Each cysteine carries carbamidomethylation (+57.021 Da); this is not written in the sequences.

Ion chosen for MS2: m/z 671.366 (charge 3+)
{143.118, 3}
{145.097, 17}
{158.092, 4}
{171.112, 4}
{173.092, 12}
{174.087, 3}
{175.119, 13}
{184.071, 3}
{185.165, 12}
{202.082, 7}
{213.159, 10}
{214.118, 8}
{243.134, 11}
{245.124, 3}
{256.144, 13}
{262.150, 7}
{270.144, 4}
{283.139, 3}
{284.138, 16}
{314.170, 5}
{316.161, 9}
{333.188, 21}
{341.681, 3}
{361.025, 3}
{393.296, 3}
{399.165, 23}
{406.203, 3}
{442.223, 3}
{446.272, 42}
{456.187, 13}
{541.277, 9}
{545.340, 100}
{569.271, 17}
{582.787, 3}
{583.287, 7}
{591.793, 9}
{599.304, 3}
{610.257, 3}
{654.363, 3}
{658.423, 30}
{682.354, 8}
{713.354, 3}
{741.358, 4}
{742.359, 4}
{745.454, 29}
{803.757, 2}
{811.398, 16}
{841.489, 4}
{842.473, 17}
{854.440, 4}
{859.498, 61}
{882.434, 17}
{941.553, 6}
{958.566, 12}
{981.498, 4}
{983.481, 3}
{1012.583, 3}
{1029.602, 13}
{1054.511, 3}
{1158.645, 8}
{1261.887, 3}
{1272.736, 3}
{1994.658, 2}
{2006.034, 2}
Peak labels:
143.118 → internal-GI-CO
145.097 → a2
158.092 → y1-NH3
171.112 → internal-GI
173.092 → b2
174.087 → internal-NS-CO
175.119 → y1
184.071 → internal-NS-H2O
185.165 → internal-IV-CO
202.082 → internal-NS
213.159 → internal-IV
214.118 → internal-VN
243.134 → internal-LE
245.124 → y2-NH3
256.144 → internal-PW-CO
262.150 → y2
270.144 → b3
284.138 → internal-PW
314.170 → internal-LEA
316.161 → y3-NH3
333.188 → y3
399.165 → internal-PWD
446.272 → y4
456.187 → internal-PWDG
545.340 → y5
569.271 → internal-PWDGI
610.257 → b6-H2O
658.423 → y6
682.354 → internal-PWDGIL
741.358 → b7
745.454 → y7
841.489 → y8-H2O
842.473 → y8-NH3
854.440 → b8
859.498 → y8
958.566 → y9
983.481 → b9
1012.583 → y10-NH3
1029.602 → y10
1054.511 → b10
1158.645 → y11
Sequence: TAPWDGILEAVNSIVIASR
Probability: 99%
PTMs: none
Intensity explained: 83%
Cleavages seen: 14 of 18
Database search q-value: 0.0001
Protein match: N-acetylglucosamine-6-phosphate deacetylase (nagA1, B5YA34)
Observed mass: 2011.076 Da
Order taken from the database: T1-A2, W4-I7

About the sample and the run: Digest: trypsin. Fragmentation was carried out by HCD, with Q Exactive as the instrument.